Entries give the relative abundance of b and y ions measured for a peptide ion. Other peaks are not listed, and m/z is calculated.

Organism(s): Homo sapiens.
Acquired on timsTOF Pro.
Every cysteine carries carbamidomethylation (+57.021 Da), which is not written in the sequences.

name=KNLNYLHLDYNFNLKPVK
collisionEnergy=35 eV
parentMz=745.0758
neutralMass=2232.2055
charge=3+
mz,height,Ion
243.145,505,b2
246.181,510,y2
343.234,763,y3
356.229,290,b3
423.266,183,y7++
442.243,301,b7++
470.272,279,b4
471.329,124,y4
498.785,892,b8++
556.298,628,b9++
561.819,462,y9++
584.413,585,y5
633.336,338,b5
637.830,462,b10++
675.874,295,y11++
694.852,269,b11++
698.456,193,y6
744.404,306,y12++
746.420,999,b6
768.386,387,b12++
800.946,274,y13++
825.407,311,b13++
845.524,247,y7
881.949,424,b14++
882.478,166,y14++
883.478,145,b7
939.499,145,y15++
945.997,161,b15++
959.567,274,y8
994.523,150,b16++
996.041,188,y16++
996.562,134,b8
1044.057,252,b17++
1053.062,338,y17++
1111.589,328,b9
1122.631,134,y9
1237.658,290,y10
1350.742,54,y11
1388.696,333,b11

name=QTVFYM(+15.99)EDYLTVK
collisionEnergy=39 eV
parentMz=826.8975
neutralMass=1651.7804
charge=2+
mz,height,Ion
230.114,265,b2
246.181,450,y2
329.182,296,b3
347.229,999,y3
460.313,500,y4
476.250,108,b4
623.376,258,y5
639.314,254,b5
738.403,242,y6
786.349,258,b6
867.446,361,y7
915.392,127,b7
1014.481,304,y8
1030.419,184,b8
1177.545,315,y9
1306.566,158,b10
1324.613,238,y10
1423.681,219,y11
1524.729,50,y12

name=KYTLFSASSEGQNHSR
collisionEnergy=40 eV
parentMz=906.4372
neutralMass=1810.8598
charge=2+
mz,height,Ion
292.166,666,b2
393.213,539,b3
506.297,620,b4
513.253,471,y4
641.311,815,y5
653.366,632,b5
698.333,781,y6
740.398,758,b6
811.435,643,b7
898.467,310,b8
914.407,413,y8
985.499,115,b9
1001.440,448,y9
1072.477,689,y10
1159.509,620,y11
1306.577,999,y12
1419.661,115,y13

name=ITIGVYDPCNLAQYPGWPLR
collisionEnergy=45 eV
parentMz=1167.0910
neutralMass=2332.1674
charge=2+
mz,height,Ion
385.245,384,b4
385.256,864,y3
484.313,538,b5
571.335,250,y4
628.357,269,y5
647.376,567,b6
725.409,999,y6
762.403,519,b7
888.473,643,y7
1016.531,423,y8
1019.487,211,b9
1087.568,538,y9
1200.652,230,y10
1571.779,240,y13
1686.806,451,y14